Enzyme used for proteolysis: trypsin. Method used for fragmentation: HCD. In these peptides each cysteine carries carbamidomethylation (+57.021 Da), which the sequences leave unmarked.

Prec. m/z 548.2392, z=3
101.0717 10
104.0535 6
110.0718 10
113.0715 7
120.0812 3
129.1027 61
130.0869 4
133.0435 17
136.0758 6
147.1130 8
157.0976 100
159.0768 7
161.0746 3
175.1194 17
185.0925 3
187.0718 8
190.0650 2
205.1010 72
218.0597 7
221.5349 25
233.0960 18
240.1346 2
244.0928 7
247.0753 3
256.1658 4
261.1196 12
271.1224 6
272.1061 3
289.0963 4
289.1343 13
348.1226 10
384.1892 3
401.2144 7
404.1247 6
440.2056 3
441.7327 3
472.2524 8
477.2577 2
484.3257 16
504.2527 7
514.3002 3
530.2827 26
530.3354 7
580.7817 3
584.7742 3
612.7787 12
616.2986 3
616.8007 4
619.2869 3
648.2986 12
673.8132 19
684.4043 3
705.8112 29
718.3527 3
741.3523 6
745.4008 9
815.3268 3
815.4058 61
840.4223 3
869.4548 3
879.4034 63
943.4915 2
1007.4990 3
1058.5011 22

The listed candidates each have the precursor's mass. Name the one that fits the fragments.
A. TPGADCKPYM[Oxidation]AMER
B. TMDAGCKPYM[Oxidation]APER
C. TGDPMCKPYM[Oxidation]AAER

B, i.e. TMDAGCKPYM[Oxidation]APER. How many b and y ions match? 1 for A, 13 for B and 2 for C.

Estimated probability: 99%
Interpreted peaks: 175.12 y1; 401.21 y3; 472.25 y4; 619.29 y5; 879.40 y7; 440.21 y7^2+; 1007.50 y8; 504.25 y8^2+; 612.78 y10^2+; 648.30 y11^2+; 705.81 y12^2+; 233.10 b2; 348.12 b3; 384.19 y3-NH3; 718.35 y6-CH4SO; 815.41 y7-CH4SO; 580.78 y10-CH4SO^2+; 616.30 y11-CH4SO^2+; 673.81 y12-CH4SO^2+; 205.10 a2; 244.09 internal DAG; 289.10 internal AGC; 404.12 internal DAGC; 104.05 Imm-M; 133.04 Imm-C(cam); 136.08 Imm-Y; 616.80 y11-CH4SO^2+ isotope